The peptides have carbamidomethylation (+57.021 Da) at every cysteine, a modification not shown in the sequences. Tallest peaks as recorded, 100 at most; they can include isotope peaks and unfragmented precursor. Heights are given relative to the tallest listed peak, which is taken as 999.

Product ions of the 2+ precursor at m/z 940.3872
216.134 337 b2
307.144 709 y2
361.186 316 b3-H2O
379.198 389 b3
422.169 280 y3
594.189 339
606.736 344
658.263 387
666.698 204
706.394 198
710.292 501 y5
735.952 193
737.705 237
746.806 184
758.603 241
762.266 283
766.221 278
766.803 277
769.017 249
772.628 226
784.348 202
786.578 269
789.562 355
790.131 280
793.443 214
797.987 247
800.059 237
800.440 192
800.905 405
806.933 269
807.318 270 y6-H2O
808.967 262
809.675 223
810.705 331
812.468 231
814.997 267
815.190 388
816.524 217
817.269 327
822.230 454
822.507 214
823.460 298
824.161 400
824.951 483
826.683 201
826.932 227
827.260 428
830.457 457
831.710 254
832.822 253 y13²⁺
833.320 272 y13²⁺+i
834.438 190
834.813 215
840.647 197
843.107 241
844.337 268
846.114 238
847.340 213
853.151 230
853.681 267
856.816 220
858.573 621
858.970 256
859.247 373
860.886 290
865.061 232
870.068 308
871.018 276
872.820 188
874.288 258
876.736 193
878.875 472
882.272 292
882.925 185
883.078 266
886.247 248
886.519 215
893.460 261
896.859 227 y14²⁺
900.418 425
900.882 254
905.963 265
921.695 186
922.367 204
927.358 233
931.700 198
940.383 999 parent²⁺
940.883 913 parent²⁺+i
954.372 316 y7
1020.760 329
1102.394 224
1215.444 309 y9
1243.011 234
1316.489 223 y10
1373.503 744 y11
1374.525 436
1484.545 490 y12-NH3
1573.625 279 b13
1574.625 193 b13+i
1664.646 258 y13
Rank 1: SKYQGTTCEDCKDCK
Confidence in the match: confident
Mods: only the fixed ones; Precursor mass error: +2.8 ppm; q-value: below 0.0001; Organism: Mytilus edulis; Measured neutral mass: 1878.760 Da

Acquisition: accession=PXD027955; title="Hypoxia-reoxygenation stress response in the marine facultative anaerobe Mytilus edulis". Species sampled: Mytilus edulis. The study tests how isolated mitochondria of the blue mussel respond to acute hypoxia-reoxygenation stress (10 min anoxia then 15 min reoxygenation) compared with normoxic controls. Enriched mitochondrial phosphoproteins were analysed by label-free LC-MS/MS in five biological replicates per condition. Experimental condition: material: digestive gland mitochondria; extract: phosphoprotein enrichment; treatment: normoxic control. Protein cleavage by trypsin. MS used: Q Exactive.